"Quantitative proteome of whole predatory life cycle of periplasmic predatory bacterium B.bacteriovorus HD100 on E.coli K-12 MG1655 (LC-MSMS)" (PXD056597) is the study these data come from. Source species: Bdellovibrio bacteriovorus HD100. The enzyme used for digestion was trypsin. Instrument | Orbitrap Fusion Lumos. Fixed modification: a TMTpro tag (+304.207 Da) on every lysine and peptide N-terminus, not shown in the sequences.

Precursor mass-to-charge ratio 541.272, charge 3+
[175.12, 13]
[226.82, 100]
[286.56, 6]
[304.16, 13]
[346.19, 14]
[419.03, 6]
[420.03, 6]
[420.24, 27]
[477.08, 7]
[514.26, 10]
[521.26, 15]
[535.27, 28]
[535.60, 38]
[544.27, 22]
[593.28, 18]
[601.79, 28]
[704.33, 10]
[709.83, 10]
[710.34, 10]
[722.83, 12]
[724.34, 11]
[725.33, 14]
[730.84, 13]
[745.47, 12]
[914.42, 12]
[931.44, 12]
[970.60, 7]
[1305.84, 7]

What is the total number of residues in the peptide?
A total of 10 residues.

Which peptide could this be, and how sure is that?
DDRPMNREER
Est. probability: 0.99

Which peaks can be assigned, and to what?
535.60 -> prec-NH3^3 | 535.27 -> b2 | 601.79 -> y9^2 | 420.24 -> b1 | 544.27 -> y8^2 | 593.28 -> y9-NH3^2 | 346.19 -> b3^2 | 175.12 -> y1 | 304.16 -> y2 | 931.44 -> y7 | 914.42 -> y7-NH3